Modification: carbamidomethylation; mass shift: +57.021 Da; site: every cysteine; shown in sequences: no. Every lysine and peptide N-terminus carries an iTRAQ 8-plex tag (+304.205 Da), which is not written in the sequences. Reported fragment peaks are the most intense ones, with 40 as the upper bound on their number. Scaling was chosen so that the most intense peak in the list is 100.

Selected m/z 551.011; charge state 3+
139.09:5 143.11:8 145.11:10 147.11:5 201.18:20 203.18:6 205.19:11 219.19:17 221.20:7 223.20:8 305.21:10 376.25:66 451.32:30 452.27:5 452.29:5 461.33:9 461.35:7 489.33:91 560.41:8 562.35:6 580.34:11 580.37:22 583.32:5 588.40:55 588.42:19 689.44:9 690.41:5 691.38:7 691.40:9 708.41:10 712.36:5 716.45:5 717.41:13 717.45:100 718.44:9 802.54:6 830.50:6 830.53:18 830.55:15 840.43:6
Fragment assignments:
y1	451.32
y2	580.37
y3	708.41
b1	376.25
b2	489.33
b3	588.40
b4	717.45
b5	830.53
y2-H2O	562.35
y3-H2O	690.41
y3-NH3	691.40
a2	461.33
a3	560.41
a4	689.44
intact tag	305.21
Putative peptide: ALVELLQEK, probability 99%
PTMs: only the fixed ones | Calculated monoisotopic mass: 1650.0177 Da | Explained intensity: 67% | Bonds covered: 8 of 8 | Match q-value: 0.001 | From protein: Rho guanine nucleotide exchange factor 2 (ARHGEF2, A0ABI7XCH7) | Residues: 799-807 | Taxon: Felis catus | Residues the ladder does not order: none

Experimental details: Organism(s): Felis catus. Recorded for this sample: time: 7 days post-infection. The digesting enzyme was trypsin. Mass spectrometer: TripleTOF 5600.